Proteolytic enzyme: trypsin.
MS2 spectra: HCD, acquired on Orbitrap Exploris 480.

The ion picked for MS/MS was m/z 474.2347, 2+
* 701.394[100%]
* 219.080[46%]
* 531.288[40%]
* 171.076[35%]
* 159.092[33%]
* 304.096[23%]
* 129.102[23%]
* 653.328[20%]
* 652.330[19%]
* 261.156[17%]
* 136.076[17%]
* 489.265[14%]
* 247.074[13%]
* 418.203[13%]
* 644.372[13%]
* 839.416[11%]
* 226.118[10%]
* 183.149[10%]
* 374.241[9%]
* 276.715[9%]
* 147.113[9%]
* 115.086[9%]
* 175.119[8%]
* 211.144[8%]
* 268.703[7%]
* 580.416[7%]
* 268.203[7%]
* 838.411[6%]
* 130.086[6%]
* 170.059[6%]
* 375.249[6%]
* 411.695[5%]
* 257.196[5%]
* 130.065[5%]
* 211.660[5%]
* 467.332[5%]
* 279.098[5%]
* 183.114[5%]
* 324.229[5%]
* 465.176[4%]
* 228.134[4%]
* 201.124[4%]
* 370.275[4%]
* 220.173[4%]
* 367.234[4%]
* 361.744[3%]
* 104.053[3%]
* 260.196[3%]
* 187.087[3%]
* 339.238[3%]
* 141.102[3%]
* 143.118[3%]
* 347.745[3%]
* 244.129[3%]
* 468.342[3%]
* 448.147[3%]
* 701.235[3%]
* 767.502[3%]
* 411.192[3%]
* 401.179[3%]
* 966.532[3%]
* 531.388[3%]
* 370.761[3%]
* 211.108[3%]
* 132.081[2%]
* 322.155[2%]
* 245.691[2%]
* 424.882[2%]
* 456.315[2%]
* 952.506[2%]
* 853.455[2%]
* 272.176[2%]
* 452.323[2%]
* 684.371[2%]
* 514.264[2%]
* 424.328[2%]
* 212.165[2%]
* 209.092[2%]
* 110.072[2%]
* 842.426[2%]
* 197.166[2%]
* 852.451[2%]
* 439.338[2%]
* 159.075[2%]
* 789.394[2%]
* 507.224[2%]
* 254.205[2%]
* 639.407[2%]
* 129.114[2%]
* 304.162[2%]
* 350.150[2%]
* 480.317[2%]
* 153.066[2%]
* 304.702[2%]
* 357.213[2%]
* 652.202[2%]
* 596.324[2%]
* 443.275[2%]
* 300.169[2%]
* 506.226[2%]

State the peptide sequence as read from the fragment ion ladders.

A precursor at m/z 474.2347 with charge 2+ means a neutral mass of 946.455 Da.

y series, C-terminal end first, starting from the mass of water plus a proton (19.018):
y1 175.119: +156.101 = R
y2 304.162: +129.043 = E
y3 418.203: +114.041 = N
y4 531.288: +113.085 = L/I
y5 644.372: +113.084 = L/I
y6 701.394: +57.022 = G
Going from the last y ion to the whole peptide (MH+): 246.07 = possibly D + M

b series | from N-terminus | start H+ (1.007):
b2 247.074: +246.067 = possibly D + M
b3 304.096: +57.022 = G

Reading, N- to C-terminus: (246.067 Da)GLLNER (unresolved stretches are given as masses). Each L may be isoleucine.

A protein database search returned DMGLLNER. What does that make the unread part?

246.067 = DM (calculated 246.067)
Peptide mass: 946.454 Da (calculated).

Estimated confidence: 99%
Peaks accounted for: 175.119 = y1, 304.162 = y2, 418.203 = y3, 531.288 = y4, 644.372 = y5, 701.394 = y6, 247.074 = b2, 304.096 = b3, 401.179 = y3-NH3, 514.264 = y4-NH3, 684.371 = y6-NH3, 219.080 = a2, 104.053 = Imm-M, 129.114 = Imm-R
Probable second peptide in the scan: KKPILWYDINK/3 at m/z 473.28, with 147.113 = y1, 257.196 = b2, 261.156 = y2, 374.241 = y3, 467.332 = b4, 489.265 = y4, 580.416 = b5, 652.330 = y5, 838.411 = y6